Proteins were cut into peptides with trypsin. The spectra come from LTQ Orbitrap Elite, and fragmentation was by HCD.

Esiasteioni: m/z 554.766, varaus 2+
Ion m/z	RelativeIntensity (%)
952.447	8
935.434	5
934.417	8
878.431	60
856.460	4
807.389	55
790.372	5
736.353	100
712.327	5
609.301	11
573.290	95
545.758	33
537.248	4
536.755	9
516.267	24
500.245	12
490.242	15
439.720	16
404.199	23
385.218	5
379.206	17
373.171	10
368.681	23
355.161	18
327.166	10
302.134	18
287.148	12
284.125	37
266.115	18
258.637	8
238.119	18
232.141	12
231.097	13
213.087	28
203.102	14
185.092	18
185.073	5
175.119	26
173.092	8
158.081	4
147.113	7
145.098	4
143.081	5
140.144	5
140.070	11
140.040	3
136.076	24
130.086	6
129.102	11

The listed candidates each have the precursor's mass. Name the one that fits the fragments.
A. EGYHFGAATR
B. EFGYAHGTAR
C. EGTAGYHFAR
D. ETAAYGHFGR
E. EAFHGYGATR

Option D: ETAAYGHFGR. Matched b and y ions per candidate: 3 for A, 3 for B, 3 for C, 17 for D and 3 for E.

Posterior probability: 90%
Assignments: 136.076 [Imm-Y] | 143.081 [internal-AA] | 145.098 [internal-TA-CO] | 173.092 [internal-TA] | 175.119 [y1] | 203.102 [a2] | 213.087 [b2-H2O] | 231.097 [b2] | 232.141 [y2] | 284.125 [b3-H2O] | 287.148 [y5^2] | 302.134 [b3] | 355.161 [b4-H2O] | 368.681 [y6^2] | 373.171 [b4] | 379.206 [y3] | 404.199 [y7^2] | 439.720 [y8^2] | 490.242 [y9^2] | 516.267 [y4] | 545.758 [precursor-H2O^2] | 573.290 [y5] | 736.353 [y6] | 790.372 [y7-NH3] | 807.389 [y7] | 878.431 [y8] | 934.417 [b9]